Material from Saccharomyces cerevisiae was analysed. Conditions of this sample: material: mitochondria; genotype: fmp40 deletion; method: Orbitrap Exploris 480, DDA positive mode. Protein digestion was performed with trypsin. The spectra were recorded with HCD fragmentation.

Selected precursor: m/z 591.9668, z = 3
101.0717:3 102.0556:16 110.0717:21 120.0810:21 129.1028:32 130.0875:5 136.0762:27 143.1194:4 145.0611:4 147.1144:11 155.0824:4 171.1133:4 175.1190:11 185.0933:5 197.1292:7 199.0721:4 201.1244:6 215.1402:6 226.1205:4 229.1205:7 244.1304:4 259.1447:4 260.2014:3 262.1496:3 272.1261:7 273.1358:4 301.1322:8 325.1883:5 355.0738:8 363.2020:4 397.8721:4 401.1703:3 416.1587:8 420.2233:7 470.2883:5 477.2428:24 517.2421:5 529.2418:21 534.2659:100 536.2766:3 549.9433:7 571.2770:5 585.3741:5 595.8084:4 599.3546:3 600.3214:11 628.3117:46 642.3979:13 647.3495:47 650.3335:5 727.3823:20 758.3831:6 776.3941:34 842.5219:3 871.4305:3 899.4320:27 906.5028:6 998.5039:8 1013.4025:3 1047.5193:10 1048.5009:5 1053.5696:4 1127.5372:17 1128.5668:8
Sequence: HYDLVVN(deam)GVELGGGSTR (prob. 0.98)
Modified residues: deamidation on N7 | Chemical formula: C76H120N22O27 | Calculated monoisotopic mass: 1772.8693 Da | Precursor mass error: +5.2 ppm | Intensity explained: 72% | Backbone bonds with an ion: 13 of 16 | Precursor neutral mass: 1772.879 Da | Order not fixed by the main ion series: H1-Y2, N7-G8, S15-T16
Peak labels:
101.0717 3 unknown
102.0556 16 imm E
110.0717 21 imm H
120.0810 21 unknown
129.1028 32 unknown
130.0875 5 unknown
136.0762 27 imm Y
143.1194 4 LG-28 internal
145.0611 4 GS internal
147.1144 11 unknown
155.0824 4 unknown
171.1133 4 LG internal
175.1190 11 y(1)
185.0933 5 unknown
197.1292 7 unknown
199.0721 4 unknown
201.1244 6 DL-28 internal
215.1402 6 unknown
226.1205 4 unknown
229.1205 7 DL internal
244.1304 4 unknown
259.1447 4 y(2)-17
260.2014 3 unknown
262.1496 3 unknown
272.1261 7 VN(deam)G internal
273.1358 4 a(2)
301.1322 8 b(2)
325.1883 5 unknown
355.0738 8 unknown
363.2020 4 y(3)
397.8721 4 unknown
401.1703 3 N(deam)GVE internal
416.1587 8 b(3)
420.2233 7 y(4)
470.2883 5 unknown
477.2428 24 y(5)
517.2421 5 y(6)-17
529.2418 21 b(4)
534.2659 100 y(6)
536.2766 3 unknown
549.9433 7 unknown
571.2770 5 unknown
585.3741 5 unknown
595.8084 4 unknown
599.3546 3 unknown
600.3214 11 a(5)
628.3117 46 b(5)
642.3979 13 unknown
647.3495 47 y(7)
650.3335 5 unknown
727.3823 20 b(6)
758.3831 6 y(8)-18
776.3941 34 y(8)
842.5219 3 unknown
871.4305 3 a(8)
899.4320 27 b(8)
906.5028 6 unknown
998.5039 8 b(9)
1013.4025 3 unknown
1047.5193 10 y(11)
1048.5009 5 unknown
1053.5696 4 unknown
1127.5372 17 b(10)
1128.5668 8 y(12)-18